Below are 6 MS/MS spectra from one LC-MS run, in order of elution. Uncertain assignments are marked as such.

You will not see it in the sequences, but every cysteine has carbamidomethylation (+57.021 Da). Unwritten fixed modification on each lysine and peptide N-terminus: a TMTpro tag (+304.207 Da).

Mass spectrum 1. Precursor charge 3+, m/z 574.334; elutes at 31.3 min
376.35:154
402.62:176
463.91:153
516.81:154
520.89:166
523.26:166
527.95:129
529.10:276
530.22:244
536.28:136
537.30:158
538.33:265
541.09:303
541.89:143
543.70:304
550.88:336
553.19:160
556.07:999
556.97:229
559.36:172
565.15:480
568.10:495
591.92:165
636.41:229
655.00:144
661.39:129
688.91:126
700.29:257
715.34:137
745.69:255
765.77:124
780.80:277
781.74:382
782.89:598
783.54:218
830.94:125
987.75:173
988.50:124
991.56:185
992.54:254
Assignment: no peptide assigned
Neutral mass: 1719.980 Da

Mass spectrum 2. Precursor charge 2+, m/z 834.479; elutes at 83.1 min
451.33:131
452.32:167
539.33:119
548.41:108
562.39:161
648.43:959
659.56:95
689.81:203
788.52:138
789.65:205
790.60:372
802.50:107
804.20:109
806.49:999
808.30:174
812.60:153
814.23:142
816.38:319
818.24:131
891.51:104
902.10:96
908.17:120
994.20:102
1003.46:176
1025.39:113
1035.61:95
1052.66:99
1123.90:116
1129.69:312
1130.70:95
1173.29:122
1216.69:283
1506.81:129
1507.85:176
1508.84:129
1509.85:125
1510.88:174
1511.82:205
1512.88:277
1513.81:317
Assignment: FSPLMTAAVLGTR
Chance of being right: 90%
Could also be: none found
Source protein: Pyridoxal-dependent decarboxylase domain-containing protein 1 (PDXDC1, Q6P996); Protein's organism: Homo sapiens; Neutral mass: 1666.943 Da; Order not shown by the fragments: P3-M5, T6-A7, V9-R13
Peak identities: 788.52 -> y8, 1129.69 -> y11, 1216.69 -> y12, 452.32 -> b1, 539.33 -> b2, 1052.66 -> b7, 1123.90 -> b8, 1130.70 -> y11 isotope

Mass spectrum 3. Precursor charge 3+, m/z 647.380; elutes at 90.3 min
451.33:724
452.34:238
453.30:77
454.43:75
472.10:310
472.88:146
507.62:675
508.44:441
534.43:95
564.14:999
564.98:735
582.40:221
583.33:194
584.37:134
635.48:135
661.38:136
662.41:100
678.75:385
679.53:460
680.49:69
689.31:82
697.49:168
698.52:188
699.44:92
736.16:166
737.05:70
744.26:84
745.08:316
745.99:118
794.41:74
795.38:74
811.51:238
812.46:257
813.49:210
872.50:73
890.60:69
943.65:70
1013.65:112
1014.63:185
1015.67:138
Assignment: MFKLCSNK
Chance of being right: 55%
Could also be: something else 45%
Neutral mass: 1939.118 Da
Peak identities: 451.33 -> y1, 812.46 -> y4, 679.53 -> y6++, 794.41 -> y4-H2O, 795.38 -> y4-NH3, 452.34 -> y1 isotope

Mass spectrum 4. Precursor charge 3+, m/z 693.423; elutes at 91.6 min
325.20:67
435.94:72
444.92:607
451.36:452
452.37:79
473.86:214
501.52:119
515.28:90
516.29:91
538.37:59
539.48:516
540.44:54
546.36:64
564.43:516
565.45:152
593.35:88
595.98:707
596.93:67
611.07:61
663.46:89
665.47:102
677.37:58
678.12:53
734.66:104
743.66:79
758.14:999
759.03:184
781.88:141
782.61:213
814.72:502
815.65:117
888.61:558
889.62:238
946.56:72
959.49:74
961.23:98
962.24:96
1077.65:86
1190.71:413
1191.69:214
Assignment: LSDGIGVMLPQVLK
Chance of being right: 99%
Could also be: none found
Source protein: DNA mismatch repair protein Msh6 (MSH6, P52701); Protein's organism: Homo sapiens; Neutral mass: 2077.247 Da; Order not shown by the fragments: L1-G4, I5-V7, P10-Q11
Peak identities: 451.36 -> y1, 564.43 -> y2, 663.46 -> y3, 888.61 -> y5, 444.92 -> y5++, 501.52 -> y6++, 677.37 -> b4, 946.56 -> b7, 473.86 -> b7++, 1077.65 -> b8, 539.48 -> b8++, 1190.71 -> b9, 595.98 -> b9++, 758.14 -> b12++, 814.72 -> b13++, 546.36 -> y2-H2O, 452.37 -> y1 isotope, 565.45 -> y2 isotope, 889.62 -> y5 isotope, 1191.69 -> b9 isotope

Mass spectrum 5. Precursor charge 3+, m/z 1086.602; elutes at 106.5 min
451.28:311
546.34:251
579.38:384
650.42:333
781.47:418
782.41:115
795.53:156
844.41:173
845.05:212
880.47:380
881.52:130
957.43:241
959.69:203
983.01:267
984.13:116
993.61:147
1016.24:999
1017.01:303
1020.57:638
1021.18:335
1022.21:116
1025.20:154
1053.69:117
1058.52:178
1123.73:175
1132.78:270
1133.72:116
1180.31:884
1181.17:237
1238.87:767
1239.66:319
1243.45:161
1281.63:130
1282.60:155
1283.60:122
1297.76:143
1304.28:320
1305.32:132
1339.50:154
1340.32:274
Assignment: no confident match
Neutral mass: 3256.784 Da

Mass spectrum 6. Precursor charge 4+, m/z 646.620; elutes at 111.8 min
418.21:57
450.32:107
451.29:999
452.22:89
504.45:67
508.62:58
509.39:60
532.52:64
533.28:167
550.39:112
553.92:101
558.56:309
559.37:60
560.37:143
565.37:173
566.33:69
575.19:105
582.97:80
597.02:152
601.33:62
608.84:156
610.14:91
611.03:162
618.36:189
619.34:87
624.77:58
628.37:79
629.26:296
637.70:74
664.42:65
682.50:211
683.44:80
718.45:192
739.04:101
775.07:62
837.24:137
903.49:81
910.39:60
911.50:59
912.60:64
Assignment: no peptide assigned
Neutral mass: 2582.451 Da

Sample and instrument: Source species: Homo sapiens. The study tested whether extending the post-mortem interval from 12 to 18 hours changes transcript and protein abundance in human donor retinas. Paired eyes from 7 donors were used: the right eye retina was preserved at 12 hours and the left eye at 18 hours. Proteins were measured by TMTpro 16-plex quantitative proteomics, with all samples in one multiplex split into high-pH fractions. Sample details: material: retina (macular punch inferior to fovea); mixed in multiplex: post-mortem interval 12 h and 18 h, 7 donors; fraction: high pH fraction 34% acetonitrile. The digestion used trypsin. Precursors were fragmented using CID; instrument: Orbitrap Eclipse. Fragment m/z values are accurate only to about 0.5.